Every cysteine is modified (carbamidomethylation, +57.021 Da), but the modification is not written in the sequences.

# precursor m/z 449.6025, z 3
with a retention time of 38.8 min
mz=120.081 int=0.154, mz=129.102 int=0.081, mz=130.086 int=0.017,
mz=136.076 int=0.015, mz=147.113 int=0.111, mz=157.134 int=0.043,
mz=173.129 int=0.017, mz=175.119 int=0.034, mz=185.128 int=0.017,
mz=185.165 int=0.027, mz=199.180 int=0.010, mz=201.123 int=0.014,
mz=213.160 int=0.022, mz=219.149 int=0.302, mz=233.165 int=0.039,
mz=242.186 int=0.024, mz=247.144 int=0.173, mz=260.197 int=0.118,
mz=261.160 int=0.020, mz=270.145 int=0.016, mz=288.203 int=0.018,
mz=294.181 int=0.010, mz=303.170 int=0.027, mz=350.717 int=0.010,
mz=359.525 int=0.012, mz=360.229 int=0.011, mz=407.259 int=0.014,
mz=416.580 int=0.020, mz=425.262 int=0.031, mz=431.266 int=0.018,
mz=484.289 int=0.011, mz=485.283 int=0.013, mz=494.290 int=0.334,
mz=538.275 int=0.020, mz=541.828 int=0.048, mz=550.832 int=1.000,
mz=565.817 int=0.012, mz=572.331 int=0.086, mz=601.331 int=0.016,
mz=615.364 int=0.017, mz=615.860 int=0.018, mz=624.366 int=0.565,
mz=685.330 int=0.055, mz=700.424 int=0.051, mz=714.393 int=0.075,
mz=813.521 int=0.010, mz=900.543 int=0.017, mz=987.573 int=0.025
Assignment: VFLSSLKFHIR
Confidence: near certain
Mods: none
Chemical formula: C65H103N17O14
Calculated mass: 1345.7870 Da
Share of listed intensity explained: 80%
Precursor neutral mass: 1345.786 Da
Residues the ladder does not order: none
Peak labels:
* 175.12 = y1
* 288.20 = y2
* 425.26 = y3
* 572.33 = y4
* 700.42 = y5
* 350.72 = y5^2
* 407.26 = y6^2
* 900.54 = y7
* 987.57 = y8
* 494.29 = y8^2
* 550.83 = y9^2
* 624.37 = y10^2
* 416.58 = y10^3
* 247.14 = b2
* 360.23 = b3
* 485.28 = y8-18^2
* 541.83 = y9-18^2
* 615.36 = y10-18^2
* 219.15 = a2
* 173.13 = int(LS-28)
* 201.12 = int(LS)
* 233.17 = int(FL-28)
* 242.19 = int(LK)
* 261.16 = int(FL)
* 120.08 = imm F
* 615.86 = y10-18^2 iso1

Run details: The sample: run type: standard. The technique used to fragment the peptides was HCD. Origin: chemical peptide synthesis.